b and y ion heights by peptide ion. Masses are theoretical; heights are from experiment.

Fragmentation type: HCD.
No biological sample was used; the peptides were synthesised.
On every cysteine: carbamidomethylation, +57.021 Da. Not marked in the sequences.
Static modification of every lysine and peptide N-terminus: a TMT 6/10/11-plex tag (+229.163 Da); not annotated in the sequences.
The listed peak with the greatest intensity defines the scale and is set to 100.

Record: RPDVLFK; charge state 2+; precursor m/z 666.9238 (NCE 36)
376.276 40 y1
386.271 77 b1
479.290 1 b6^2
483.324 2 b2
523.344 24 y2
598.351 84 b3
636.428 18 y3
697.419 9 b4
735.497 75 y4
810.503 6 b5
850.524 4 y5
947.576 100 y6
957.572 12 b6

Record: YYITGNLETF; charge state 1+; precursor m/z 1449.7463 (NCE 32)
393.234 48 b1
556.297 100 b2
669.381 76 b3
770.429 47 b4
827.450 29 b5
941.493 77 b6
1054.577 33 b7
1183.620 38 b8
1284.667 12 b9

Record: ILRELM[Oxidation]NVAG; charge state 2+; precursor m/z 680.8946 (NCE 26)
147.076 4 y2
343.254 9 b1
427.787 3 b5^2
456.338 3 b2
501.304 4 b6^2
558.326 21 b7^2
607.860 100 b8^2
643.379 88 b9^2
741.482 2 b4
854.566 2 b5
1018.535 2 y9
1115.644 2 b7

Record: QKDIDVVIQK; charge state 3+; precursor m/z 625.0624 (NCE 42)
358.229 6 b1
376.276 25 y1
415.760 44 b3^2
472.302 4 b4^2
504.334 24 y2
529.816 100 b5^2
579.350 22 b6^2
579.850 10 y8^2
617.418 19 y3
628.884 11 b7^2
685.426 1 b8^2
716.487 8 y4
758.479 2 y9^2
815.555 6 y5
830.514 4 b3
930.582 2 y6
1043.666 2 y7
1058.625 10 b5
1157.693 3 b6
1158.693 2 y8
1256.761 2 b7

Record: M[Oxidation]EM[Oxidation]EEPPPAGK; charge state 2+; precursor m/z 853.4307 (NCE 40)
349.724 8 y5^2
376.276 10 y1
377.206 5 b1
398.250 6 y6^2
433.297 19 y2
504.334 4 y3
506.248 4 b2
601.387 35 y4
698.440 56 y5
795.493 100 y6
911.369 2 b5
924.535 4 y7
1053.578 2 y8

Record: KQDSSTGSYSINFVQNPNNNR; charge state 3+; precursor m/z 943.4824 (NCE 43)
175.119 69 y1
294.218 14 b1^2
403.205 17 y3
415.760 100 b3^2
459.276 9 b4^2
502.792 13 b5^2
553.316 15 b6^2
581.827 43 b7^2
587.428 44 b1
614.300 61 y5
625.343 67 b8^2
706.875 15 b9^2
728.343 25 y6
750.391 23 b10^2
830.514 19 b3
856.402 31 y7
863.954 22 b12^2
955.470 22 y8
1102.539 17 y9
1216.582 14 y10
1249.679 10 b8

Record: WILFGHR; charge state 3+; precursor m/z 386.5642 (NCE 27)
156.593 4 y2^2
175.119 18 y1
185.103 5 y3^2
258.638 21 y4^2
312.178 8 y2
315.180 4 y5^2
369.199 68 y3
416.250 41 b1
516.268 93 y4
529.334 100 b2
629.352 12 y5
642.418 30 b3

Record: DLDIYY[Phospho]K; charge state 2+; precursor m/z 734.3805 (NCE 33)
345.197 48 b1
376.276 36 y1
458.281 26 b2
573.308 100 b3
619.305 18 y2
686.392 31 b4
782.369 31 y3
849.456 14 b5
895.453 50 y4
1010.480 20 y5
1092.485 8 b6
1123.564 20 y6

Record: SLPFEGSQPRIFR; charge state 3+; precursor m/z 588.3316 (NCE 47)
175.119 38 y1
218.139 4 y3^2
317.202 59 b1
322.187 9 y2
344.716 5 y5^2
408.746 1 y6^2
430.286 100 b2
435.271 8 y3
480.772 11 y8^2
527.339 4 b3
545.294 2 y9^2
618.828 2 y10^2
667.354 8 y11^2
674.407 12 b4
688.425 2 y5
803.450 4 b5
860.472 2 b6
1333.701 1 y11

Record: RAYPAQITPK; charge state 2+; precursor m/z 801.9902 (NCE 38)
376.276 20 y1
386.271 11 b1
473.328 100 y2
574.376 21 y3
620.372 10 b3
687.460 7 y4
916.520 7 b6
983.609 16 y7
1029.604 6 b7
1130.652 18 b8

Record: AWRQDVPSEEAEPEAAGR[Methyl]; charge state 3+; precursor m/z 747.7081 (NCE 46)
189.135 32 y1
246.156 6 y2
301.207 24 b1
317.193 8 y3
322.198 21 b3^2
386.227 7 b4^2
388.230 33 y4
443.740 100 b5^2
487.287 18 b2
493.274 8 b6^2
517.273 12 y5
541.801 4 b7^2
585.317 7 b8^2
614.326 52 y6
643.388 8 b3
649.838 15 b9^2
714.359 18 b10^2
743.368 5 y7
749.878 3 b11^2
771.446 2 b4
814.405 14 y8
886.473 27 b5
943.448 4 y9
985.542 4 b6
1072.491 3 y10
1256.575 8 y12

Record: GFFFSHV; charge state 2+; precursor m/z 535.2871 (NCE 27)
255.145 56 y2
287.192 2 b1
342.177 18 y3
434.260 6 b2
476.748 83 b6^2
489.246 4 y4
581.328 20 b3
728.397 39 b4
815.429 100 b5
952.488 2 b6